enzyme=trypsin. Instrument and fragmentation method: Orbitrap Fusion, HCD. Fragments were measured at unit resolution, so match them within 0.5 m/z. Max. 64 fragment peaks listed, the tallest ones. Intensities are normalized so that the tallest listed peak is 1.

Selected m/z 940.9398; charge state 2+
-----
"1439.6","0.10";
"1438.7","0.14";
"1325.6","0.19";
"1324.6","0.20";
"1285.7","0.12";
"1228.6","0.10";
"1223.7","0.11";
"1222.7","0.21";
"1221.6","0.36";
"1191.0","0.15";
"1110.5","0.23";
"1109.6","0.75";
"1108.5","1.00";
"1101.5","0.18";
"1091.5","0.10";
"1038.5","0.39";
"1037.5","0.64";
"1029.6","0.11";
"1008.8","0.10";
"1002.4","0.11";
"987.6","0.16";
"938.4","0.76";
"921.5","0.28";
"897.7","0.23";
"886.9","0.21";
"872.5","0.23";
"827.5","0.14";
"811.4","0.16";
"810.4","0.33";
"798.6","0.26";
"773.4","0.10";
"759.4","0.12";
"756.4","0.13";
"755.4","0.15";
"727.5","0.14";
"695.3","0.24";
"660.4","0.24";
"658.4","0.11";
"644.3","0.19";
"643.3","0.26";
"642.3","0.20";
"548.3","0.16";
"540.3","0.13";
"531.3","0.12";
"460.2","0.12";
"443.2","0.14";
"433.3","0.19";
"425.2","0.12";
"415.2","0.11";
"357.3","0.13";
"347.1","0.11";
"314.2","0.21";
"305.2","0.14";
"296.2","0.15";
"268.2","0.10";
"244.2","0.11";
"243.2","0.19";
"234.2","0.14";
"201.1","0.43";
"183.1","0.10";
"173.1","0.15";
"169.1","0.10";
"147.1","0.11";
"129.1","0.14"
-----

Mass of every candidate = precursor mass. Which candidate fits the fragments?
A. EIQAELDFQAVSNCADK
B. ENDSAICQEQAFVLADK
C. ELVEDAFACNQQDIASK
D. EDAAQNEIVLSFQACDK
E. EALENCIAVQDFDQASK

Option E.

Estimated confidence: high
Peaks accounted for:
- 129.1: y1-H2O
- 147.1: y1
- 173.1: a2
- 183.1: b2-H2O
- 201.1: b2
- 234.2: y2
- 296.2: b3-H2O
- 305.2: y3
- 314.2: b3
- 415.2: a4 or y4-H2O
- 425.2: b4-H2O
- 433.3: y4
- 443.2: b4
- 531.3: y5-NH3
- 540.3: b5-NH3
- 548.3: y5
- 642.3: b6-H2O
- 643.3: b6-NH3
- 660.4: b6
- 695.3: y6
- 755.4: b7-H2O
- 773.4: b7
- 810.4: y7
- 811.4: y7 isotope
- 827.5: b8-NH3
- 938.4: y8
- 1037.5: y9
- 1038.5: y9 isotope
- 1091.5: y10-NH3
- 1108.5: y10
- 1109.6: y10 isotope
- 1221.6: y11
- 1222.7: y11 isotope
- 1324.6: y12
- 1325.6: y12 isotope
- 1438.7: y13
- 1439.6: y13 isotope